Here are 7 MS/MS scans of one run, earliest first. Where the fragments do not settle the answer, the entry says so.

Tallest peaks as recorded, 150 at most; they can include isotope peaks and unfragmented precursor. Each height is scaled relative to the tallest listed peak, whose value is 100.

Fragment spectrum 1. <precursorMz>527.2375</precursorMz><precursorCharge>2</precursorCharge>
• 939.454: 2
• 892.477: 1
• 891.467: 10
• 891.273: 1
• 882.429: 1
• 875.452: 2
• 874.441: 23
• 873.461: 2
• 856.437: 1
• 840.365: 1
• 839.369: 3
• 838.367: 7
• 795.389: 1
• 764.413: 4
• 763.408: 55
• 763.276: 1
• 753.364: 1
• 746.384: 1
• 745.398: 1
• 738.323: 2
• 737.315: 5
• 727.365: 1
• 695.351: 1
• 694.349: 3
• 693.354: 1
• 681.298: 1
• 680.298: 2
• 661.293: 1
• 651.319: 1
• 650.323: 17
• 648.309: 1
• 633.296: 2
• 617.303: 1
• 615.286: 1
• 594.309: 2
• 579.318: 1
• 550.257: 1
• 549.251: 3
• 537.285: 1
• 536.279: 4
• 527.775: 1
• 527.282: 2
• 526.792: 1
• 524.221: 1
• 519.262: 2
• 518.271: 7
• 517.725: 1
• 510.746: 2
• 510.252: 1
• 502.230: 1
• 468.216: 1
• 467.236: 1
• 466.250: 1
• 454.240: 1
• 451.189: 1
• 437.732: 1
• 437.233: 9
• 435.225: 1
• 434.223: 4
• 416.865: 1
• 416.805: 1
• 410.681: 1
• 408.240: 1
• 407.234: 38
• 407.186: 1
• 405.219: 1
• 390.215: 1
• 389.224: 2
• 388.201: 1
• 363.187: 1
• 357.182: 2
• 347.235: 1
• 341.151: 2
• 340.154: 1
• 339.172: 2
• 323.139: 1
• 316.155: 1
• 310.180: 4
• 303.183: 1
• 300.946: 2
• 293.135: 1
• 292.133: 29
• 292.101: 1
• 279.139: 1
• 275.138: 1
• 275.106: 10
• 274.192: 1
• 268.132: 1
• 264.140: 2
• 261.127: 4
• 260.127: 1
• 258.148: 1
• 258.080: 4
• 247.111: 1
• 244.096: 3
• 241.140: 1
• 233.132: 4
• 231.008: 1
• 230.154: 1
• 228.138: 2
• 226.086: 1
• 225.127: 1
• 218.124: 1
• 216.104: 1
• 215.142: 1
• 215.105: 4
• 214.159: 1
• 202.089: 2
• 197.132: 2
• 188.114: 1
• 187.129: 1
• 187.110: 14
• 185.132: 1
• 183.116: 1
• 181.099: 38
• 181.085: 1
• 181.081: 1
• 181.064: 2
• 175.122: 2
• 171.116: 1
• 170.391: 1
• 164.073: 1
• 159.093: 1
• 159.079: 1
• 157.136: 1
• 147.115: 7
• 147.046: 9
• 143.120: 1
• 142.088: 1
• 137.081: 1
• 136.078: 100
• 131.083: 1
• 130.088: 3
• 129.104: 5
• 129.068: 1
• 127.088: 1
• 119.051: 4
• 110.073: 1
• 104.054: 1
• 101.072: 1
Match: DVTGMDAGMR isolated at M+1
Est. probability: 85%
Close rivals: none
Molecular formula: C40H69N13O16S2
Peak assignments:
- 187.110: a2
- 838.367: y8
- 737.315: y7
- 215.105: b2
- 434.223: y4
- 549.251: y5
- 839.369: y8 isotope
- 738.323: y7 isotope
- 680.298: y6
- 175.122: y1
- 104.054: M immonium
- 435.225: y4 isotope
- 517.725: parent-H2O^2
- 188.114: a2 isotope
- 550.257: y5 isotope
- 316.155: b3
- 363.187: y3
- 681.298: y6 isotope
- 410.681: y8-H2O^2

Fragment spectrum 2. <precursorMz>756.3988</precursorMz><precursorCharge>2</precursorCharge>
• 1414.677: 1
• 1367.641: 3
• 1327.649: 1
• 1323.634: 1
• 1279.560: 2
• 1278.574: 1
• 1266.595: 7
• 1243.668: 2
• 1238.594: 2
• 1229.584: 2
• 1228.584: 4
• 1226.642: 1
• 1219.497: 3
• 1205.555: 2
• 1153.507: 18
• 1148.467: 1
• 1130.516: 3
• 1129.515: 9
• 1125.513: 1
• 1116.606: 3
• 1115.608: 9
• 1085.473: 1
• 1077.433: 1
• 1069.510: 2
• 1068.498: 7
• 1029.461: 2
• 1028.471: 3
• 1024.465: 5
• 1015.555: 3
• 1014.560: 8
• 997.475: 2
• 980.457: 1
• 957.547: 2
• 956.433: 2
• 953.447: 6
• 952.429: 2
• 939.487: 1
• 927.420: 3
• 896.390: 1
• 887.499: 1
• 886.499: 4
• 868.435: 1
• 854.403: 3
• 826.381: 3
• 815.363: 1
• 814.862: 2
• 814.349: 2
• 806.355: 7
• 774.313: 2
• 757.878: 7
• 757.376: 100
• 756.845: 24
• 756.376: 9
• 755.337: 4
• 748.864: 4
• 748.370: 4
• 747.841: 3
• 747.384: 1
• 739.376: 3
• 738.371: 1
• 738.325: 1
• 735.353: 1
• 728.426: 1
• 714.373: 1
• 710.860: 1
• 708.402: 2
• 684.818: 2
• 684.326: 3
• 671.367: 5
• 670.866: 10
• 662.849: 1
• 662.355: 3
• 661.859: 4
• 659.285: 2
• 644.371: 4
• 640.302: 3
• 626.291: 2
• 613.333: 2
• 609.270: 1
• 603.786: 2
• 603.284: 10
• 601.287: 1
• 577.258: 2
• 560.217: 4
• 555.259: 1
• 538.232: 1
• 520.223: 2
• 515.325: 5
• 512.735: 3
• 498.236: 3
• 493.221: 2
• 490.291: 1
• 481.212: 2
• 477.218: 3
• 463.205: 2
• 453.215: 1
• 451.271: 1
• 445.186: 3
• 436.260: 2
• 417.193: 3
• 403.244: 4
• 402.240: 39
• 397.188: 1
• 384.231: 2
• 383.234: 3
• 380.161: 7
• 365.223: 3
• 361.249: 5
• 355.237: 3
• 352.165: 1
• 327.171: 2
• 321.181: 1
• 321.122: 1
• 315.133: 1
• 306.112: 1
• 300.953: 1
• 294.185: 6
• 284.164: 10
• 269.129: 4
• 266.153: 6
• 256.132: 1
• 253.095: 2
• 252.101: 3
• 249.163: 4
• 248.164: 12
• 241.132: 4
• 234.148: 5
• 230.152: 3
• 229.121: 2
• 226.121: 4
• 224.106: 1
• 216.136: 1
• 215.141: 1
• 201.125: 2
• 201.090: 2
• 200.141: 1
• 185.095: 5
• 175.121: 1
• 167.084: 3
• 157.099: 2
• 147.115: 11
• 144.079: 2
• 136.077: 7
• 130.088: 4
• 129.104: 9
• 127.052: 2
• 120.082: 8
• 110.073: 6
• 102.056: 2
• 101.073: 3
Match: (cam)-NPQTGAEIEIPASK
Est. probability: 75%
Close rivals: none
Peak assignments:
- 402.240: y4
- 147.115: y1
- 670.866: y13^2
- 129.104: y1-H2O
- 1115.608: y11
- 1014.560: y10
- 380.161: b3-NH3
- 234.148: y2
- 671.367: y13^2 isotope
- 515.325: y5
- 403.244: y4 isotope
- 130.088: y1-NH3
- 269.129: b2
- 886.499: y8
- 241.132: a2
- 661.859: y13-H2O^2
- 644.371: y6
- 498.236: b4
- 101.073: Q immonium
- 1116.606: y11 isotope
- 252.101: b2-NH3
- 662.355: y13-H2O^2 isotope
- 1015.555: y10 isotope
- 102.056: E immonium
- 997.475: b9
- 481.212: b4-NH3
- 384.231: y4-H2O
- 327.171: int. PQT
- 1243.668: y12
- 613.333: y12-H2O^2
- 144.079: a1
- 609.270: b6-NH3
- 538.232: b5-NH3
- 397.188: b3
- 1226.642: y12-NH3
- 256.132: int. PAS
- 868.435: b8
- 555.259: b5
- 887.499: y8 isotope
- 216.136: y2-H2O

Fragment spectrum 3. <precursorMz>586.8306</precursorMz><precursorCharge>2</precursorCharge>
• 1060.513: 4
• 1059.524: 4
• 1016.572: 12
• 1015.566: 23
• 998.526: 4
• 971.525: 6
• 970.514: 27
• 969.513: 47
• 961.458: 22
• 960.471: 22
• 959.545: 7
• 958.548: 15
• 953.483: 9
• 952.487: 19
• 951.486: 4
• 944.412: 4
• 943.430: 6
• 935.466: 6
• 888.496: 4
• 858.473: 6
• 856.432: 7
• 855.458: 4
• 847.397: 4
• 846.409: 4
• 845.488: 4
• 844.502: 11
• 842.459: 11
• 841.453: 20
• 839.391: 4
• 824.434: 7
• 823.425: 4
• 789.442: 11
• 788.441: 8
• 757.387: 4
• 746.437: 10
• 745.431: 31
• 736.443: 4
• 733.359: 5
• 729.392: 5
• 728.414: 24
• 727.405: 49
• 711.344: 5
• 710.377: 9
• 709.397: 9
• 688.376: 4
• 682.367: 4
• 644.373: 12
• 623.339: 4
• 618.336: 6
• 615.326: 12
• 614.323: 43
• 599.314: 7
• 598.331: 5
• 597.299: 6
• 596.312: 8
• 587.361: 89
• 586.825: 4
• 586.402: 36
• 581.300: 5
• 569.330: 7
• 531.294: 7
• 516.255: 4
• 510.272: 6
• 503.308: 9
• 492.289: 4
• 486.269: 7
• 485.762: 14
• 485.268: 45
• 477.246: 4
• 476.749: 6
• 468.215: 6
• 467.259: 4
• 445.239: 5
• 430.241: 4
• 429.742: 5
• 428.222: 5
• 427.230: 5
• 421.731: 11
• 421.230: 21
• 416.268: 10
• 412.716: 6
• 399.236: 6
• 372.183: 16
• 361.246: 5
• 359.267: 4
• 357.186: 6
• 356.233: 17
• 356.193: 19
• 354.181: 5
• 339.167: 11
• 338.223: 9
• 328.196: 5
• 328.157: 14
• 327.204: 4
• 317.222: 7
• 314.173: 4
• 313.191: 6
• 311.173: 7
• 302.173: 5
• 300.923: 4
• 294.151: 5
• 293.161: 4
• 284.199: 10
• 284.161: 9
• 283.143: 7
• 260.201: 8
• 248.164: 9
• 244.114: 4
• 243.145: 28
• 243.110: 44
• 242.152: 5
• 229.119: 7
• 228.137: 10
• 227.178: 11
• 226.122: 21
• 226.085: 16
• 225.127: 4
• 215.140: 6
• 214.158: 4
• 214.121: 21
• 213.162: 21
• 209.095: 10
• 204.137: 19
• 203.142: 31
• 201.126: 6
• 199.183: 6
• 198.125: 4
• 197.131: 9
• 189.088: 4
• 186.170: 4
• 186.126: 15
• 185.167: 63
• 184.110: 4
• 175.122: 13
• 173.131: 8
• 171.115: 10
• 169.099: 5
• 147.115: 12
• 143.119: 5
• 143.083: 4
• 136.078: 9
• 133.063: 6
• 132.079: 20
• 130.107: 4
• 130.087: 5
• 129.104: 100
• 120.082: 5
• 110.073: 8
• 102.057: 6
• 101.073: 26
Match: NKIEEINQLA isolated at M+1
Est. probability: 99%
Close rivals: none
Molecular formula: C50H86N14O18
Peak assignments:
- 727.405: b6
- 969.513: b8
- 485.268: int. IEEI
- 614.323: b5
- 203.142: y2
- 243.145: b2
- 970.514: b8 isotope
- 101.073: Q immonium
- 728.414: b6 isotope
- 421.230: b7^2
- 226.122: b2-NH3
- 841.453: b7
- 952.487: b8-NH3
- 356.233: b3
- 372.183: int. IEE
- 615.326: b5 isotope
- 842.459: b7 isotope
- 421.731: b7^2 isotope
- 709.397: b6-H2O
- 710.377: b6-NH3
- 338.223: b3-H2O
- 953.483: b8-NH3 isotope
- 596.312: b5-H2O
- 824.434: b7-NH3
- 486.269: int. IEEI isotope
- 412.716: b7-NH3^2
- 313.191: y3-H2O
- 476.749: b8-NH3^2
- 971.525: b8 2nd isotope
- 102.057: E immonium
- 597.299: b5-NH3
- 428.222: y4-NH3
- 445.239: y4
- 951.486: b8-H2O
- 477.246: b8-NH3^2 isotope
- 467.259: b4-H2O
- 314.173: y3-NH3

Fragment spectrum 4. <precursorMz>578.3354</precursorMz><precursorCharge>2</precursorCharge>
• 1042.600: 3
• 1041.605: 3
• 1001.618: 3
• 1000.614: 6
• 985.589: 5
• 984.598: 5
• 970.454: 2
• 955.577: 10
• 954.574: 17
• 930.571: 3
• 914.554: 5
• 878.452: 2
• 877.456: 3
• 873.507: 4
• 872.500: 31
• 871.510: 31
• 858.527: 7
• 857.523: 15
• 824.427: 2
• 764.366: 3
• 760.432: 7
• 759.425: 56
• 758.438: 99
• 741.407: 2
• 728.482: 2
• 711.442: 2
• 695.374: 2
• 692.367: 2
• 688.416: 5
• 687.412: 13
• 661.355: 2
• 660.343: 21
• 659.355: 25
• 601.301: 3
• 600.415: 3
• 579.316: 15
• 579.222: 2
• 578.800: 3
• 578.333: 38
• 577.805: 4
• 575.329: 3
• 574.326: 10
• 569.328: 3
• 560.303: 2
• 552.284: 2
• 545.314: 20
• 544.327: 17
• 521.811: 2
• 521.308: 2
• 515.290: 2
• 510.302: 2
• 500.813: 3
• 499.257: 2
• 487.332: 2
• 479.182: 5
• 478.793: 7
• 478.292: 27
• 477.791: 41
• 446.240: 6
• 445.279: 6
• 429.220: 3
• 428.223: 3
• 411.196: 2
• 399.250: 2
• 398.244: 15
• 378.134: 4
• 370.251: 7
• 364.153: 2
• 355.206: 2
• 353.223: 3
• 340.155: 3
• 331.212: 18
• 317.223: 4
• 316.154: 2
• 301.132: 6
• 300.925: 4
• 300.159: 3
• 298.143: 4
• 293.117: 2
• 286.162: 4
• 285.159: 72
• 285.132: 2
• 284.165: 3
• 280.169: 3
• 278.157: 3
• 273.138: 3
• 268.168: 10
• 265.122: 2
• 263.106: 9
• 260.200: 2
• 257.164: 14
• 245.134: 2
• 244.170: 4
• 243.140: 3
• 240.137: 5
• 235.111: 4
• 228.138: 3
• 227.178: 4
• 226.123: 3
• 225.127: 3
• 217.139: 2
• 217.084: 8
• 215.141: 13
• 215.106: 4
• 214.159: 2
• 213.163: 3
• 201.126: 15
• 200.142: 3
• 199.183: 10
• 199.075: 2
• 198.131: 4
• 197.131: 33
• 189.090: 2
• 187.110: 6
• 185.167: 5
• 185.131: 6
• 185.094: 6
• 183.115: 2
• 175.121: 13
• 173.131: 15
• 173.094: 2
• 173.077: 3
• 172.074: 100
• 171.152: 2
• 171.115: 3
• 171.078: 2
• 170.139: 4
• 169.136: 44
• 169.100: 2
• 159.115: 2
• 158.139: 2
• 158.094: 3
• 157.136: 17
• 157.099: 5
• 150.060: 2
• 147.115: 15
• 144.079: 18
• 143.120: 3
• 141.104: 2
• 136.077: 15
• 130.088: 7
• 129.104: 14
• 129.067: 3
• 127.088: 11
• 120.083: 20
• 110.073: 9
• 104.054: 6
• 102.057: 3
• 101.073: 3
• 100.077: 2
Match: (cam)-GGLIVDVNGVR
Est. probability: 75%
Close rivals: none
Peak assignments:
- 172.074: b2
- 285.159: b3
- 578.333: parent^2
- 871.510: y8
- 659.355: y6
- 144.079: a2
- 331.212: y3
- 544.327: y5
- 398.244: b4
- 257.164: a3
- 175.121: y1
- 370.251: a4
- 984.598: y9
- 286.162: b3 isotope
- 158.094: y1-NH3
- 569.328: parent-H2O^2
- 173.077: b2 isotope
- 521.308: y10^2
- 521.811: y10^2 isotope
- 399.250: b4 isotope

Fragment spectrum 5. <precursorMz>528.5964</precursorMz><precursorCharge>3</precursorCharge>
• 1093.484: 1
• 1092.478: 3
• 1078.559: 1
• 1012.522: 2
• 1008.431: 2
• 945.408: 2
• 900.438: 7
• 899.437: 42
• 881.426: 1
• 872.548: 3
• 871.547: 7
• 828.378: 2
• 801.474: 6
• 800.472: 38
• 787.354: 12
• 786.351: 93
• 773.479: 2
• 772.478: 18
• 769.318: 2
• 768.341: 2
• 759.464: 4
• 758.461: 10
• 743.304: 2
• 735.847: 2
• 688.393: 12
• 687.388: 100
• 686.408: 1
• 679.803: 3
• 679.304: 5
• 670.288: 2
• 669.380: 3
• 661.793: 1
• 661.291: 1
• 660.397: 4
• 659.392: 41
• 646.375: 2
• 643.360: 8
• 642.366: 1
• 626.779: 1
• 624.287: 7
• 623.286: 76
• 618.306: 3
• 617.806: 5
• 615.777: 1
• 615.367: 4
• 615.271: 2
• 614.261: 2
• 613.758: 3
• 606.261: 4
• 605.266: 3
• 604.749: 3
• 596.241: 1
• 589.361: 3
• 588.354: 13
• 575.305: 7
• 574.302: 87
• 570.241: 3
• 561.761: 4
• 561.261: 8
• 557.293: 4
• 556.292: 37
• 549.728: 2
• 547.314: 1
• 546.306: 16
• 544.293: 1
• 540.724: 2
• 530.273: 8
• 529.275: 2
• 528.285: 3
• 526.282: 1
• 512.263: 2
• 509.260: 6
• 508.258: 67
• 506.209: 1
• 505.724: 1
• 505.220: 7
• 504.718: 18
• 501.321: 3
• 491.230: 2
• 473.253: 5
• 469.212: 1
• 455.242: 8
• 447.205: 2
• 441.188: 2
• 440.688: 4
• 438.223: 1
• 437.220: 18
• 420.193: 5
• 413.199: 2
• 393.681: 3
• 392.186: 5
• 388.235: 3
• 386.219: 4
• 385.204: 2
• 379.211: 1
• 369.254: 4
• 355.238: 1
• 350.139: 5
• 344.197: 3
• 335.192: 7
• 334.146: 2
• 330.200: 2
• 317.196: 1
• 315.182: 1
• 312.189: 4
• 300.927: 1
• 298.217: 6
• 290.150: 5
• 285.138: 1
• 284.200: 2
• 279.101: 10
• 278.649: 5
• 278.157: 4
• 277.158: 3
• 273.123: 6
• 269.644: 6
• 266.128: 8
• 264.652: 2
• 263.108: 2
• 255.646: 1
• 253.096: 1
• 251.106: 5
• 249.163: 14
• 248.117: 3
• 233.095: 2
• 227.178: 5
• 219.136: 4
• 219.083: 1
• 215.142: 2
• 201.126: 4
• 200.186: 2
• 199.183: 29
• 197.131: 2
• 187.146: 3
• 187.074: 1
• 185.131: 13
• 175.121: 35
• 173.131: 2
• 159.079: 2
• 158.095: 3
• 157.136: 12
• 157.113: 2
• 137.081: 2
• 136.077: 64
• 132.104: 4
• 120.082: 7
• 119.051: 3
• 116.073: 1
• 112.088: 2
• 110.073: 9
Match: LIGAHFVEN(deam)HDMSL
Est. probability: 75%
Close rivals: none
Peak assignments:
- 199.183: a2
- 110.073: H immonium
- 120.082: F immonium
- 227.178: b2
- 679.304: y12^2
- 617.806: b11^2
- 219.136: y2
- 132.104: y1
- 606.261: y10-H2O^2
- 201.126: y2-H2O
- 618.306: b11^2 isotope
- 679.803: y12^2 isotope
- 1092.478: y9
- 200.186: a2 isotope
- 735.847: y13^2
- 945.408: y8
- 615.271: y10^2
- 284.200: b3
- 355.238: b4
- 615.777: y10^2 isotope
- 1093.484: y9 isotope

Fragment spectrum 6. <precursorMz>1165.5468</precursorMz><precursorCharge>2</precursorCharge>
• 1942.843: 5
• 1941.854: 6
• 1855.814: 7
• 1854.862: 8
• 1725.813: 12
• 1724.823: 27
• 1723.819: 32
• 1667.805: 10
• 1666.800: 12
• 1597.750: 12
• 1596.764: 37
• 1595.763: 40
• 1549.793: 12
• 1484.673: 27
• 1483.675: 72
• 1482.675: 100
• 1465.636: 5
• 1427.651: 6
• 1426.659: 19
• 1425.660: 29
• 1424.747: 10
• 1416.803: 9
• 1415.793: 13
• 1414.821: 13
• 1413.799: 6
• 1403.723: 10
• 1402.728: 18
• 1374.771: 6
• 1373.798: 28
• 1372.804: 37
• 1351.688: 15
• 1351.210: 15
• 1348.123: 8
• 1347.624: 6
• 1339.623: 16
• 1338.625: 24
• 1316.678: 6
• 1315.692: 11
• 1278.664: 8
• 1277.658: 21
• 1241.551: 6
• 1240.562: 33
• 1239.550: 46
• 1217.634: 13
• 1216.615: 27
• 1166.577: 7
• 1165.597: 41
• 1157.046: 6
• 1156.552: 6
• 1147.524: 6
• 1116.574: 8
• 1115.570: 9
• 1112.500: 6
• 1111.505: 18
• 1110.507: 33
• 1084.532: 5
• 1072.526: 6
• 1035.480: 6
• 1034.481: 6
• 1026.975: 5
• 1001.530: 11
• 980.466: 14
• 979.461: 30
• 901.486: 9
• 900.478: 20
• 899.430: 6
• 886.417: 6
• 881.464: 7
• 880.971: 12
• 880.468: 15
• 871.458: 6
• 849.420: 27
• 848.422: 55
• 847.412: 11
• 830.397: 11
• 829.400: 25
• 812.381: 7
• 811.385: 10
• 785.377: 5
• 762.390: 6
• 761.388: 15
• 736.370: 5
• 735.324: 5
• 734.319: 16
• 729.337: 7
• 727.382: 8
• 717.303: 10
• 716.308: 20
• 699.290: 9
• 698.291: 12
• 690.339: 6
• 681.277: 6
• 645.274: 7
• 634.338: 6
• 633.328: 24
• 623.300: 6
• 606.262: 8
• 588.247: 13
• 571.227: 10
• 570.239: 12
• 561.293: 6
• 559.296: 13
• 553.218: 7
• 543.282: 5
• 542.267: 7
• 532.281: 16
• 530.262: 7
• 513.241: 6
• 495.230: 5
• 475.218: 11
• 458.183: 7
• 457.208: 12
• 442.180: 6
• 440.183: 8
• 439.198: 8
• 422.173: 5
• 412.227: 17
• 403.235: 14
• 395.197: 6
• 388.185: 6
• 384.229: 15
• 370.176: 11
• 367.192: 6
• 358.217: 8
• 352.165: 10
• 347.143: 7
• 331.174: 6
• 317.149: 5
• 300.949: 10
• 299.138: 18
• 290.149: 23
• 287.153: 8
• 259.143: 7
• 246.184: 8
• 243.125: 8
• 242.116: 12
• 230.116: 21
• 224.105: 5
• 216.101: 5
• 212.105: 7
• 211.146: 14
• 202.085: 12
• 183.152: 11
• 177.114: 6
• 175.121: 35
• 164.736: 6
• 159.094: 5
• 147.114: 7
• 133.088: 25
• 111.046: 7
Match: GTTQSMGALGSVEMMSQTEIDR isolated at M+1
Est. probability: 99%
Close rivals: none
Molecular formula: C92H157N27O37S3
Peak assignments:
- 1482.675: y13
- 1483.675: y13 isotope
- 848.422: y7
- 1239.550: y10
- 1595.763: y14
- 1596.764: y14 isotope
- 175.121: y1
- 1110.507: y9
- 1240.562: y10 isotope
- 1723.819: y16
- 979.461: y8
- 1425.660: y12
- 1724.823: y16 isotope
- 849.420: y7 isotope
- 1484.673: y13 2nd isotope
- 829.400: b9-H2O
- 1338.625: y11
- 633.328: y5
- 290.149: y2
- 230.116: int. TQ
- 716.308: b8-H2O
- 1426.659: y12 isotope
- 1111.505: y9 isotope
- 299.138: int. TQS-H2O
- 1339.623: y11 isotope
- 532.281: y4
- 734.319: b8
- 761.388: y6
- 980.466: y8 isotope
- 403.235: y3
- 588.247: b6-H2O
- 1725.813: y16 2nd isotope
- 1666.800: y15
- 242.116: b3-H2O
- 457.208: b5-H2O
- 847.412: b9
- 475.218: b5
- 830.397: b9-H2O isotope
- 370.176: b4-H2O
- 1667.805: y15 isotope
- 606.262: b6
- 1854.862: y17
- 212.105: int. TQ-H2O
- 645.274: b7-H2O
- 347.143: int. QSM
- 1072.526: b12-H2O
- 886.417: b10-H2O
- 762.390: y6 isotope
- 1427.651: y12 2nd isotope
- 388.185: b4
- 1112.500: y9 2nd isotope
- 317.149: int. TQS
- 216.101: int. QS
- 1465.636: y13-NH3
- 1026.975: y19-NH3^2
- 735.324: b8 isotope

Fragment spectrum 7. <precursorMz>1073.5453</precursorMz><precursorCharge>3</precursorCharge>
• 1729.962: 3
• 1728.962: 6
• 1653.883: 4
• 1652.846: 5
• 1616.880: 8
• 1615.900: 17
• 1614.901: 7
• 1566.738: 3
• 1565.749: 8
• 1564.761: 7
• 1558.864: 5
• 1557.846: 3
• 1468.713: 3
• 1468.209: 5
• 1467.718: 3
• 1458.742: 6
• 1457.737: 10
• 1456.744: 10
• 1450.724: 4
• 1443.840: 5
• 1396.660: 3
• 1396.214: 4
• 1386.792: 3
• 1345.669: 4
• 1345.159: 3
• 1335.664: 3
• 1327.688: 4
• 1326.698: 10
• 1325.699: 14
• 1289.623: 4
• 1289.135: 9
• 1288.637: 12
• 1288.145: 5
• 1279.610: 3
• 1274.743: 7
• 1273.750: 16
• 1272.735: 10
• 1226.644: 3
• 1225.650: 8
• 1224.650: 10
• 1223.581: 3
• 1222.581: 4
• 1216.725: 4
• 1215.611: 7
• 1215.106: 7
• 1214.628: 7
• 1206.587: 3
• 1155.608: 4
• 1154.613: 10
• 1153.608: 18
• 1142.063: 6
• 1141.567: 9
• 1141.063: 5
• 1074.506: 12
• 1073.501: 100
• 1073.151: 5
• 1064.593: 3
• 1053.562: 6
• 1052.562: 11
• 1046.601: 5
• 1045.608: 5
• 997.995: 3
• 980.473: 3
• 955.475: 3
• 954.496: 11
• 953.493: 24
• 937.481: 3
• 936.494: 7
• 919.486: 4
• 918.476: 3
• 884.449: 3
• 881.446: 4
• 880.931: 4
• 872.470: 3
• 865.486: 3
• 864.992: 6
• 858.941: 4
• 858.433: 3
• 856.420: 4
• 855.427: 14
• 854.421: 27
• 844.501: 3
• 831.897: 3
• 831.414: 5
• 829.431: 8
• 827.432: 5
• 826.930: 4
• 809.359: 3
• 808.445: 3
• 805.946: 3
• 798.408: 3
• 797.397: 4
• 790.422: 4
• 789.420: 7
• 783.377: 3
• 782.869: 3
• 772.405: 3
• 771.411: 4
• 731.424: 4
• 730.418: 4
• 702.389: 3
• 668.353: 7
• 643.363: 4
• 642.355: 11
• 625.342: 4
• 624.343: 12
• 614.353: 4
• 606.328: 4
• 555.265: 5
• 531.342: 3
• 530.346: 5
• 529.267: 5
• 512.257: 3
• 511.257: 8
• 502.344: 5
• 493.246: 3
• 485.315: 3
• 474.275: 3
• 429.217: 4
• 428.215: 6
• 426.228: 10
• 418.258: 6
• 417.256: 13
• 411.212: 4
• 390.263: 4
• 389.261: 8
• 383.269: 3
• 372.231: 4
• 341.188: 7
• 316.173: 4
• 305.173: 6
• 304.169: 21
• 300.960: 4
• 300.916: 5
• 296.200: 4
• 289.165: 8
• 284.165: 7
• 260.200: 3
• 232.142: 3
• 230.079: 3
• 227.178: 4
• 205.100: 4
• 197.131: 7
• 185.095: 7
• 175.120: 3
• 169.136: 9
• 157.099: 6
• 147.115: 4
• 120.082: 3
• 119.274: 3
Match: SPVGSTIFFGNDIDNPVMTATVVGELEHGGR isolated at M+2
Est. probability: 45%
Close rivals: SPVGSTIFFGNDIDN(deam)PVMTATVVGELEHGGR isolated at M+1, 25%; SPVGSTIFFGN(deam)DIDNPVMTATVVGELEHGGR isolated at M+1, 25%
Either deamidation, or the instrument picked a heavier isotope.
Peak assignments for the first candidate:
- 854.421: y8
- 953.493: y9
- 1153.608: y11
- 1325.699: y13
- 855.427: y8 isotope
- 1288.637: y24^2 isotope
- 624.343: b7-H2O
- 954.496: y9 isotope
- 1052.562: y10
- 642.355: b7
- 1224.650: y12
- 1456.744: y14
- 1326.698: y13 isotope
- 426.228: y4
- 1457.737: y14 isotope
- 1154.613: y11 isotope
- 1141.567: y22^2 isotope
- 1289.135: y24^2 2nd isotope
- 169.136: int. PV-CO
- 511.257: b6-H2O
- 1225.650: y12 isotope
- 289.165: y3
- 185.095: b2
- 789.420: b8
- 341.188: b4
- 284.165: b3
- 668.353: y6
- 1564.761: b15
- 197.131: int. PV
- 936.494: b9
- 1053.562: y10 isotope
- 428.215: b5
- 1142.063: y22^2 2nd isotope
- 157.099: a2
- 1458.742: y14 2nd isotope
- 1652.846: y16
- 1288.145: y24^2
- 555.265: y5
- 529.267: b6
- 1141.063: y22^2
- 827.432: y16^2 isotope
- 771.411: b8-H2O
- 1222.581: b12
- 1450.724: b14
- 919.486: b9-H2O isotope
- 643.363: b7 isotope
- 826.930: y16^2
- 205.100: y4-NH3^2
- 625.342: b7-H2O isotope
- 1155.608: y11 2nd isotope
- 790.422: b8 isotope
- 429.217: b5 isotope
- 797.397: y7
- 1279.610: y24-NH3^2
- 120.082: F immonium
- 232.142: y2
- 512.257: b6-H2O isotope
- 997.995: y19^2
- 918.476: b9-H2O
- 1226.644: y12 2nd isotope
- 1335.664: b13
- 230.079: int. ND
- 175.120: y1
- 798.408: y7 isotope
- 1223.581: b12 isotope

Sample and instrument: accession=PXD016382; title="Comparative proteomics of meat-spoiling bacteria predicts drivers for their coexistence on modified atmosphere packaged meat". Sample conditions: material: bacterial cells; medium: meat simulation medium; time: exponential growth phase. Protease used: trypsin. The mass spectrometer used was Q Exactive HF-X, with HCD as the fragmentation method.